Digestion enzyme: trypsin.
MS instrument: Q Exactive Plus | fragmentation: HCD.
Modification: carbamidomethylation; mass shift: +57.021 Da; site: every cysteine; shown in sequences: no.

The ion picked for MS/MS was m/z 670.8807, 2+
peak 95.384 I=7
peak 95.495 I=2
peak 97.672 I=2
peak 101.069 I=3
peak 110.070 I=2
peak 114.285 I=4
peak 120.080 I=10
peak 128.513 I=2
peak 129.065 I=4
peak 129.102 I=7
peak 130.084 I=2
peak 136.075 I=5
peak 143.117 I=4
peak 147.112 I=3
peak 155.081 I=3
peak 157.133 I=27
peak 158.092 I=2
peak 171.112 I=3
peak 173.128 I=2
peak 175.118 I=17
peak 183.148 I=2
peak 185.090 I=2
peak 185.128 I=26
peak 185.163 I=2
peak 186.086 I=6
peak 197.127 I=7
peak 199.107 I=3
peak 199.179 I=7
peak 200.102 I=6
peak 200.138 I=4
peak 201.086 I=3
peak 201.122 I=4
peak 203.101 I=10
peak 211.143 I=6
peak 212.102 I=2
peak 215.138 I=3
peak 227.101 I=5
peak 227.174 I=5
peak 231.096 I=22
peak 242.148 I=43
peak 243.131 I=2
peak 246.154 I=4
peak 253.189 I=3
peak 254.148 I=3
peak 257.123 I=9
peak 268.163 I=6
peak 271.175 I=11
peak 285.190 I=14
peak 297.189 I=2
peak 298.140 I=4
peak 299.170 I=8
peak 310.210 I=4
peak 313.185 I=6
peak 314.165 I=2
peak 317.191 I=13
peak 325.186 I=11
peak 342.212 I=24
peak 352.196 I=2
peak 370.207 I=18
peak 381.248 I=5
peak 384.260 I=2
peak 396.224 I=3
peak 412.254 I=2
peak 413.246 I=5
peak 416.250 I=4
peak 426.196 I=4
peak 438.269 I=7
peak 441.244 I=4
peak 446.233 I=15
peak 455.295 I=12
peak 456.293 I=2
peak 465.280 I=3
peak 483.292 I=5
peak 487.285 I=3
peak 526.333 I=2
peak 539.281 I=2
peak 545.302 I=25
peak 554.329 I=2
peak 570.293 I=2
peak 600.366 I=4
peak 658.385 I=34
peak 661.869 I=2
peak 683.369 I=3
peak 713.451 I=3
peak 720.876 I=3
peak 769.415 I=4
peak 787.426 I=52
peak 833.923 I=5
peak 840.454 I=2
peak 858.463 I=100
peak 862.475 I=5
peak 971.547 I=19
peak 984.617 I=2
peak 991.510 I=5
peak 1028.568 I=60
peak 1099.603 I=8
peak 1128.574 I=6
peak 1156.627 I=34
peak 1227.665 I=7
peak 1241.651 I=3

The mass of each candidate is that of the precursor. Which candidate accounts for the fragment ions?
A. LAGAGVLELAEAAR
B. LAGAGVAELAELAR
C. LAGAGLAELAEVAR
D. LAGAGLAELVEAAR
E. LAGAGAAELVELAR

Chosen: D (LAGAGLAELVEAAR). b and y ions that find a matching peak: 13 for A, 11 for B, 18 for C, 20 for D and 12 for E.

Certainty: secure, 99%
Fragment ions:
858.463,y(8)+
1028.568,y(10)+
787.426,y(7)+
242.148,b(3)+
658.385,y(6)+
1156.627,y(12)+
157.133,a(2)+
185.128,b(2)+
545.302,y(5)+
342.212,a(5)+
971.547,y(9)+
370.207,b(5)+
175.118,y(1)+
446.233,y(4)+
285.190,a(4)+
317.191,y(3)+
455.295,a(6)+
257.123,AGAG internal
299.170,GAGL internal
1099.603,y(11)+
1227.665,y(13)+
186.086,GAG internal
313.185,b(4)+
200.102,AGA internal
483.292,b(6)+
143.117,GL-CO internal
129.065,AG internal
246.154,y(2)+
769.415,y(7)-H2O+
171.112,GL internal
465.280,b(6)-H2O+
215.138,EL-CO internal
101.069,AG-CO internal
683.369,b(8)+
201.086,AE internal
526.333,a(7)+
352.196,b(5)-H2O+
158.092,y(1)-NH3+
554.329,b(7)+
243.131,EL internal
661.869,p-H2O++
840.454,y(8)-H2O+